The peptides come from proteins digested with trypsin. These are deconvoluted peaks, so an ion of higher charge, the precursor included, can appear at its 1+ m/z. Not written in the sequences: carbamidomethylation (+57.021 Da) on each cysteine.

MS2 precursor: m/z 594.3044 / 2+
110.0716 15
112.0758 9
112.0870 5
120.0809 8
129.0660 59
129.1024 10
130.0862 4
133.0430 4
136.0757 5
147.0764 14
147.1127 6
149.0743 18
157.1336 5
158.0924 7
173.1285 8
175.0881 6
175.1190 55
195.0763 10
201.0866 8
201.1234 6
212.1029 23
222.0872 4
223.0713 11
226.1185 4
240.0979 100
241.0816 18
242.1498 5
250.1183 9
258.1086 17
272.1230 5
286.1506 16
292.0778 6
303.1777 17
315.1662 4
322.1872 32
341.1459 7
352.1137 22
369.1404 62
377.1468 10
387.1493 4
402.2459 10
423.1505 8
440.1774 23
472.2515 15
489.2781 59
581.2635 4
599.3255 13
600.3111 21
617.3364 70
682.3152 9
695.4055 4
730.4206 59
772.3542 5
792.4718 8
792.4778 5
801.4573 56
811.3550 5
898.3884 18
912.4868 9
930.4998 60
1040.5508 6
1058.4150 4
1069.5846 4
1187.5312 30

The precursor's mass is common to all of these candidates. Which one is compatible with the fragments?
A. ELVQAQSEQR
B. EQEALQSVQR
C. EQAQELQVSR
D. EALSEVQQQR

Answer: B
b and y ions matched to peaks: 2 for A, 10 for B, 4 for C and 3 for D.

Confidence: 99%
Peaks accounted for:
  112.0870 immonium R-NH3
  158.0924 y1-NH3
  175.1190 y1
  201.0866 internal-EA
  240.0979 b2-H2O
  241.0816 b2-NH3
  242.1498 internal-LQ
  258.1086 b2
  286.1506 y2-NH3
  303.1777 y2
  315.1662 internal-QSV
  369.1404 b3-H2O
  387.1493 b3
  402.2459 y3
  440.1774 b4-H2O
  472.2515 y4-NH3
  489.2781 y4
  599.3255 y5-H2O
  600.3111 y5-NH3
  617.3364 y5
  730.4206 y6
  801.4573 y7
  912.4868 y8-H2O
  930.4998 y8
  1040.5508 y9-H2O